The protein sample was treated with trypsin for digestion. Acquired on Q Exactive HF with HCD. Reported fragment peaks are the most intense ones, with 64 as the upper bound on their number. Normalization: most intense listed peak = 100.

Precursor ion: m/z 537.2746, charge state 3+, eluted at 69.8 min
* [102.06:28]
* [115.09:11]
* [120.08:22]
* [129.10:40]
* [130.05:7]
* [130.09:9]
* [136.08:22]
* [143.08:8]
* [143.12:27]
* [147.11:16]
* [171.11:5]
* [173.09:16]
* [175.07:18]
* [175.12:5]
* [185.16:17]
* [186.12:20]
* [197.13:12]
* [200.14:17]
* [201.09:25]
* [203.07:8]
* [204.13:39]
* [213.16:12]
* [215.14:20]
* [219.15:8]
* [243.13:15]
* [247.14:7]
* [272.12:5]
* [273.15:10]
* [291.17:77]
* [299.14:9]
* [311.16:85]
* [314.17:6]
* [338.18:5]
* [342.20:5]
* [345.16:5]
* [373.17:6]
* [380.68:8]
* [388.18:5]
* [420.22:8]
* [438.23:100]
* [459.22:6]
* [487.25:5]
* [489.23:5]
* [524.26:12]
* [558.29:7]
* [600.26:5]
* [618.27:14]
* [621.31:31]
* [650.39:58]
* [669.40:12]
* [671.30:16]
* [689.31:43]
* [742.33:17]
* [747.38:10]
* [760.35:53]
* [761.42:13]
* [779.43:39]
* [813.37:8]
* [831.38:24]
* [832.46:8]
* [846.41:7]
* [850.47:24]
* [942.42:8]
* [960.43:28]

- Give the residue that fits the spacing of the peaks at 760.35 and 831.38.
  A residue mass of 71.04, that of alanine (A), matches the observed gap of 71.03.

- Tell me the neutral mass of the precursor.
  The neutral mass is 1608.802 Da, from (m/z − 1.00728) × 3.

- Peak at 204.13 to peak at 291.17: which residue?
  gap=87.04; residue=serine (S); residue mass=87.03

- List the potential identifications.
  DSGKTEAAAEIVFSGK, probability 0.99

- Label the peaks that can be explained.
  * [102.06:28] imm. E
* [115.09:11] internal AA-CO
* [120.08:22] imm. F
* [129.10:40] y1-H2O+
* [130.05:7] none
* [130.09:9] y1-NH3+
* [136.08:22] none
* [143.08:8] internal AA
* [143.12:27] none
* [147.11:16] y1+
* [171.11:5] none
* [173.09:16] internal EA-CO
* [175.07:18] a2+
* [175.12:5] none
* [185.16:17] internal IV-CO
* [186.12:20] y2-H2O+
* [197.13:12] none
* [200.14:17] none
* [201.09:25] internal EA
* [203.07:8] b2+
* [204.13:39] y2+
* [213.16:12] internal IV
* [215.14:20] internal EI-CO
* [219.15:8] internal VF-CO
* [243.13:15] internal EI
* [247.14:7] internal VF
* [272.12:5] internal EAA
* [273.15:10] y3-H2O+
* [291.17:77] y3+
* [299.14:9] none
* [311.16:85] none
* [314.17:6] internal AEI
* [338.18:5] none
* [342.20:5] internal EIV
* [345.16:5] b7++
* [373.17:6] internal TEAA
* [380.68:8] b8++
* [388.18:5] b4+
* [420.22:8] y4-H2O+
* [438.23:100] y4+
* [459.22:6] none
* [487.25:5] none
* [489.23:5] b5+
* [524.26:12] none
* [558.29:7] none
* [600.26:5] b6-H2O+
* [618.27:14] b6+
* [621.31:31] none
* [650.39:58] y6+
* [669.40:12] none
* [671.30:16] b7-H2O+
* [689.31:43] b7+
* [742.33:17] b8-H2O+
* [747.38:10] none
* [760.35:53] b8+
* [761.42:13] y7-H2O+
* [779.43:39] y7+
* [813.37:8] b9-H2O+
* [831.38:24] b9+
* [832.46:8] y8-H2O+
* [846.41:7] none
* [850.47:24] y8+
* [942.42:8] b10-H2O+
* [960.43:28] b10+

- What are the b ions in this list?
  b2, b4, b5, b6, b7, b8, b9 and b10.

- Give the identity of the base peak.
  m/z 438.23 is assigned as y4+, that is, the last 4 residues (FSGK), charge 1+.

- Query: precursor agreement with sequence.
  m/z (calc) = 537.2738; error = +1.5 ppm.